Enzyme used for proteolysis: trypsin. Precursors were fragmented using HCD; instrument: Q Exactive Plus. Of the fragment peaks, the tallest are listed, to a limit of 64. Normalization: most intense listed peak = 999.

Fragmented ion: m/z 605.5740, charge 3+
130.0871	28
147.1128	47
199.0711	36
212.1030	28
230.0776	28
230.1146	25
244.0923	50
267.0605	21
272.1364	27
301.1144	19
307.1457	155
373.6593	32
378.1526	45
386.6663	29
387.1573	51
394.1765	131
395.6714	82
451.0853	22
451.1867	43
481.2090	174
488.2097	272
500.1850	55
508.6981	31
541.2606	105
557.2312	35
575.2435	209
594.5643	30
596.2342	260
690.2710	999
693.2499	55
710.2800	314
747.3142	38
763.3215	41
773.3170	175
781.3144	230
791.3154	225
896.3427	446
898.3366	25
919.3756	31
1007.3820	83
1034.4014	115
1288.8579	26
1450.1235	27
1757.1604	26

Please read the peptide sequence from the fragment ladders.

The uncharged mass of the precursor at m/z 605.5740 (3+) is 1813.700 Da.

Series: y; read from: C-terminus; start: water plus a proton (19.018):
y1 147.1128: +128.0950 = K
y2 307.1457: +160.0329 = C(+57.02)
y3 394.1765: +87.0308 = S
y4 481.2090: +87.0325 = S
y5 596.2342: +115.0252 = D
y6 710.2800: +114.0458 = N
y7 781.3144: +71.0344 = A
y8 896.3427: +115.0283 = D
Gap from the last y ion to MH+: 918.36 = a stretch that the mass alone does not identify

Reading the b ions from the N-terminus, with a proton (1.007) as the start:
b2 272.1364: +271.1291 = possibly D + R
b4 488.2097: +216.0733 = possibly D + T, or E + S
b5 575.2435: +87.0338 = S
b6 690.2710: +115.0275 = D
b7 791.3154: +101.0444 = T
b8 919.3756: +128.0602 = Q
b9 1034.4014: +115.0258 = D

These singly charged ions give only part of the sequence: (271.1291 Da)(216.0733 Da)SDTQDANDSSC[+57.0215]K.

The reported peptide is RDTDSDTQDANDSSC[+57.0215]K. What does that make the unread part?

The gap of 271.1291 is RD, calculated 271.128.
The gap of 216.0733 is TD, calculated 216.075.
The whole peptide comes to 1813.702 Da, against 1813.700 measured.

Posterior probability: 0.99
Marked peaks: 130.09 is y1-NH3+ | 147.11 is y1+ | 212.10 is internal-TQ-H2O | 230.08 is internal-ND | 230.11 is internal-TQ | 244.09 is internal-QD | 272.14 is b2+ | 301.11 is internal-DAN | 307.15 is y2+ | 387.16 is b7-H2O++ | 394.18 is y3+ | 451.19 is b8-H2O++ | 481.21 is y4+ | 488.21 is b4+ | 508.70 is b9-H2O++ | 557.23 is b5-H2O+ | 575.24 is b5+ | 596.23 is y5+ | 690.27 is b6+ | 693.25 is y6-NH3+ | 710.28 is y6+ | 763.32 is a7+ | 781.31 is y7+ | 791.32 is b7+ | 896.34 is y8+ | 919.38 is b8+ | 1007.38 is y9-NH3+ | 1034.40 is b9+